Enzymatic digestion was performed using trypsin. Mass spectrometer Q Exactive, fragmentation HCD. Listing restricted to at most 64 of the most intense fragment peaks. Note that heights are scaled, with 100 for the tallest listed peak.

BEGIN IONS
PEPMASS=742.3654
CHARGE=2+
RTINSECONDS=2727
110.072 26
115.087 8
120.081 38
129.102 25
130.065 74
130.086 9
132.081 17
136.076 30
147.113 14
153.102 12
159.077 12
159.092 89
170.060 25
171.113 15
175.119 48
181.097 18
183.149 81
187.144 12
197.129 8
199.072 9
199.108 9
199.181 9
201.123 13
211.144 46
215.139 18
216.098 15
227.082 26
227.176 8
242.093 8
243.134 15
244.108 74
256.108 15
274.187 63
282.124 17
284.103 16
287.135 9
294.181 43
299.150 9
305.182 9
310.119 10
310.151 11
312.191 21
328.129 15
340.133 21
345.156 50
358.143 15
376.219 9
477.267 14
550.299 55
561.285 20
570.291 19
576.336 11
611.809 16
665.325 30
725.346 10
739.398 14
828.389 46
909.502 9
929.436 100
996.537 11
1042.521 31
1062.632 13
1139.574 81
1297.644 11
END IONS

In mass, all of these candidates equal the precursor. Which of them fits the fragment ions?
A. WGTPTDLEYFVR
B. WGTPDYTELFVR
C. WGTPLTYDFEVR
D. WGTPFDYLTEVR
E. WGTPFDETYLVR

Pick C, WGTPLTYDFEVR.

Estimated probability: 0.99
Annotated peaks: imm. F (120.08) | imm. Y (136.08) | int. GT (159.08) | imm. W (159.09) | int. TP-CO (171.11) | y(1) (175.12) | int. TP-H2O (181.10) | int. PL-CO (183.15) | int. LT-CO (187.14) | int. LT-H2O (197.13) | int. TP (199.11) | int. PL (211.14) | int. LT (215.14) | b(2) (244.11) | y(2) (274.19) | int. TPL-H2O (294.18) | int. TPL (312.19) | b(3) (345.16) | y(4) (550.30) | y(9)-H2O 2+ (561.29) | y(9) 2+ (570.29) | y(10)-H2O 2+ (611.81) | y(5) (665.33) | y(6) (828.39) | y(7) (929.44) | y(8) (1042.52) | y(9) (1139.57) | y(11) (1297.64)